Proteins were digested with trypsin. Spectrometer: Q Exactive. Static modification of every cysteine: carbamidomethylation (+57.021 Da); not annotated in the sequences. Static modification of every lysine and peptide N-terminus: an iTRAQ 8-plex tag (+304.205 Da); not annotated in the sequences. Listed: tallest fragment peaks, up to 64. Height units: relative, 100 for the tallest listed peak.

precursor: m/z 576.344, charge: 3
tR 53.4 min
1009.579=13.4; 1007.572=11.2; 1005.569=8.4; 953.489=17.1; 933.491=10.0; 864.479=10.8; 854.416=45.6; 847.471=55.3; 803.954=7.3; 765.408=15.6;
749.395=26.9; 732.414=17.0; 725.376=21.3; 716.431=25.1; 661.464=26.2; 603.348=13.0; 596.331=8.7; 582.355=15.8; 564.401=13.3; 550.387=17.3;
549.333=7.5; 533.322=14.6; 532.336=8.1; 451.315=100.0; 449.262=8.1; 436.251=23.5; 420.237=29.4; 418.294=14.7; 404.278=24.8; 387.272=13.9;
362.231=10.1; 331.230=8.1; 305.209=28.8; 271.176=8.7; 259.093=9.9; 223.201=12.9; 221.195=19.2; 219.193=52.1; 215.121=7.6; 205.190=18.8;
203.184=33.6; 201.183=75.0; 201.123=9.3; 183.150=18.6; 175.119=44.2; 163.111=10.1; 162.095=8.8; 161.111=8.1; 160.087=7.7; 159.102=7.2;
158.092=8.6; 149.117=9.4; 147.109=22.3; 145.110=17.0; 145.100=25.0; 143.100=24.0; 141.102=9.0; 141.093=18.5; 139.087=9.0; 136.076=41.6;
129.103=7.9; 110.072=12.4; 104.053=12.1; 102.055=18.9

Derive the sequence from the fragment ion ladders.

Precursor (3+) at m/z 576.344: neutral mass 1726.010 Da.

From a start of water plus a proton (19.018), the y ions read from the C-terminal end:
y1 451.315: +432.297 = K(+304.21)
y2 564.401: +113.086 = L/I
y3 661.464: +97.063 = P
The gap from the last y ion to the whole peptide (MH+) is 1065.55, which corresponds to a gap that this step does not resolve

From a start of one proton (1.007), the b ions read from the N-terminal end:
b1 362.231: +361.224 = G with the terminal +304.21
b2 449.262: +87.031 = S
b3 596.331: +147.069 = F
b4 725.376: +129.045 = E
b5 854.416: +129.040 = E
b6 953.489: +99.073 = V

Joining the ladders at b 953.489 and y 661.464: 113.07 = L/I

Result: GSFEEVLPLK, 1726.013 Da (calculated). Note that the steps do not separate L from I.

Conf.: 99%
Fragment annotation: 451.315: y_1 | 564.401: y_2 | 661.464: y_3 | 331.230: y_3^2 | 362.231: b_1 | 449.262: b_2 | 596.331: b_3 | 725.376: b_4 | 854.416: b_5 | 953.489: b_6 | 102.055: immonium E | 305.209: cleaved tag